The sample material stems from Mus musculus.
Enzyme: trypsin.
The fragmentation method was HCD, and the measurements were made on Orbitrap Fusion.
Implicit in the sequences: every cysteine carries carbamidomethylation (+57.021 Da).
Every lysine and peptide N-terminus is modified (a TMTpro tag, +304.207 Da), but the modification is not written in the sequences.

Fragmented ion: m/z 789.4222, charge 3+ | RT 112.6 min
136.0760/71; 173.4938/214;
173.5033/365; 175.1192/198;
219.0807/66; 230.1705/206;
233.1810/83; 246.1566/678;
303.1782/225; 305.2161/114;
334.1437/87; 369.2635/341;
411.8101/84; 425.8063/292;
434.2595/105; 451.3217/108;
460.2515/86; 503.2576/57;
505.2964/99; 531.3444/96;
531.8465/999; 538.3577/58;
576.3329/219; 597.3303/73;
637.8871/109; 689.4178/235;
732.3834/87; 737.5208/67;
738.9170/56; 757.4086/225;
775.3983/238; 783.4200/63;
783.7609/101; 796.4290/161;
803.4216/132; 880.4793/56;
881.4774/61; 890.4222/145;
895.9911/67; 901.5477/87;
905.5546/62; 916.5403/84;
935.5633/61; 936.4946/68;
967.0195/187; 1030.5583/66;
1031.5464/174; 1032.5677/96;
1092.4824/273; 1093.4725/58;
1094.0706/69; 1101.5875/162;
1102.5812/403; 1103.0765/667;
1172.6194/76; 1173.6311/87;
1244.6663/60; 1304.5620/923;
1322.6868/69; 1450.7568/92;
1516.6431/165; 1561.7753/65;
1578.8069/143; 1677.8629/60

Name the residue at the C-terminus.
Arginine (R)

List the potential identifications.
KIPDPDSDDVSEVDAR (prob. 90%)

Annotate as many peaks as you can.
- y(1), 175.1192
- y(2), 246.1566
- intact tag, 305.2161
- b(1)(2+), 369.2635
- b(2)(2+), 425.8063
- y(4), 460.2515
- b(4)(2+), 531.8465
- b(6)(2+), 637.8871
- b(1), 737.5208
- b(8)(2+), 738.9170
- y(7), 775.3983
- precursor-H2O(3+), 783.4200
- precursor-H2O(3+) isotope, 783.7609
- b(9)(2+), 796.4290
- b(11)-H2O(2+), 880.4793
- y(8), 890.4222
- y(10), 1092.4824
- y(12), 1304.5620
- y(14), 1516.6431
Probably co-isolated: EAALVQQEEEKAEQR, 3+, precursor 789.43. Ions: y(2) 303.1782, y(4) 503.2576, b(2) 505.2964, b(3) 576.3329, b(4) 689.4178, b(6) 916.5403, y(5) 935.5633, y(8) 1322.6868, y(9) 1450.7568, y(10) 1578.8069